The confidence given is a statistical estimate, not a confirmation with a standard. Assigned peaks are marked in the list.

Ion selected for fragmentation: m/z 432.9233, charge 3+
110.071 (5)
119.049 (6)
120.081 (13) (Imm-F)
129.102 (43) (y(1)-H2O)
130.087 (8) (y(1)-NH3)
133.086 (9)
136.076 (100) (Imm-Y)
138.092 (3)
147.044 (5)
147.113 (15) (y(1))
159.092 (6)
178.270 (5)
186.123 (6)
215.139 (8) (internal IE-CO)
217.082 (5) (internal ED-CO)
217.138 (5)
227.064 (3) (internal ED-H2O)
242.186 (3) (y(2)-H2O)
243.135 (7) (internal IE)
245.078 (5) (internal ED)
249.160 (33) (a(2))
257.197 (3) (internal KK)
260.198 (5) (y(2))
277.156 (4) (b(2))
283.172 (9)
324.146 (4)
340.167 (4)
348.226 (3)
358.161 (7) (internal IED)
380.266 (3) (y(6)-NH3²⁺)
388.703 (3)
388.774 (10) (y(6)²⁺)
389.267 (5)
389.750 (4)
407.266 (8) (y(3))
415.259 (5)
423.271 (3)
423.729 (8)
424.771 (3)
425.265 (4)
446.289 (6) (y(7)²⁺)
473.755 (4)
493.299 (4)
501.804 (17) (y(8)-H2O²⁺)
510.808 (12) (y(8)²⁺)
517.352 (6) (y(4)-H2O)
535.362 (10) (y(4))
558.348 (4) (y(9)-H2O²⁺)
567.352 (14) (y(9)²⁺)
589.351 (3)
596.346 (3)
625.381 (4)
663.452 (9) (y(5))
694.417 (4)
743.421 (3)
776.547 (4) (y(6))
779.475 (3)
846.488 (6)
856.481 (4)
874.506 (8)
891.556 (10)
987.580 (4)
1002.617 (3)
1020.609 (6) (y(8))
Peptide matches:
* YIEDLKKFLK, probability 0.99
Formula: C63H101N13O16
Calculated monoisotopic mass: 1295.7489 Da
Neutral mass: 1295.748 Da

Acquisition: This one is from Homo sapiens. Sample conditions: clinical group: acute myeloid leukemia; extract: HLA-bound peptides (immunoprecipitation). The samples were not digested with a protease. Method used for fragmentation: HCD.